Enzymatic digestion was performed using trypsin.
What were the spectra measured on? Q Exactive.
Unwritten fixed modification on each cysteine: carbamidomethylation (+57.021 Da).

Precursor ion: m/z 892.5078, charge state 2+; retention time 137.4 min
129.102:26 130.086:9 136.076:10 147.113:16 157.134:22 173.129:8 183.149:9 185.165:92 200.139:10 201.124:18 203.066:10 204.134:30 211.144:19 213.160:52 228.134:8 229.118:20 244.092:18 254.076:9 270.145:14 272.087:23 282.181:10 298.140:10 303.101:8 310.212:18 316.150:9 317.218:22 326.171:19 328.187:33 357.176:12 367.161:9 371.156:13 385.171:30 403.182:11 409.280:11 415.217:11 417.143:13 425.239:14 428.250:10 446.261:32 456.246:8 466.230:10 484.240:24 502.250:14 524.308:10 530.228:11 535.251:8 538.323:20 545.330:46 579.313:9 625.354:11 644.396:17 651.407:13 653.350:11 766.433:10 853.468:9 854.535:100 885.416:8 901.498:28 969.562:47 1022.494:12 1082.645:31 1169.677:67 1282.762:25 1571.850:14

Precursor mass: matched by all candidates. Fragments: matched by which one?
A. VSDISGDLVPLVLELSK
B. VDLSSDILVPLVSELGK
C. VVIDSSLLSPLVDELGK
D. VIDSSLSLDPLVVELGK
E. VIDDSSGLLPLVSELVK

The answer is VIDSSLSLDPLVVELGK, option D. Matched b and y ions per candidate: 4 for A, 8 for B, 4 for C, 16 for D and 4 for E.

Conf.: 99%
Matched peaks:
y1+ 147.113
y2+ 204.134
y3+ 317.218
y4+ 446.261
y5+ 545.330
y6+ 644.396
y8+ 854.535
y9+ 969.562
y10+ 1082.645
y11+ 1169.677
y12+ 1282.762
y15+ 1571.850
b2+ 213.160
b3+ 328.187
b4+ 415.217
b5+ 502.250
y1-H2O+ 129.102
y1-NH3+ 130.086
y4-H2O+ 428.250
b5-H2O+ 484.240
a2+ 185.165
int. SL-CO 173.129
int. PL-CO 183.149
int. SL 201.124
int. DS 203.066
int. PL 211.144
int. ID 229.118
int. IDS-H2O 298.140
int. PLV 310.212
int. IDS 316.150
int. LDP 326.171
int. IDSS 403.182
int. PLVV 409.280
int. DPLV 425.239
int. PLVVE 538.323
int. PLVVEL 651.407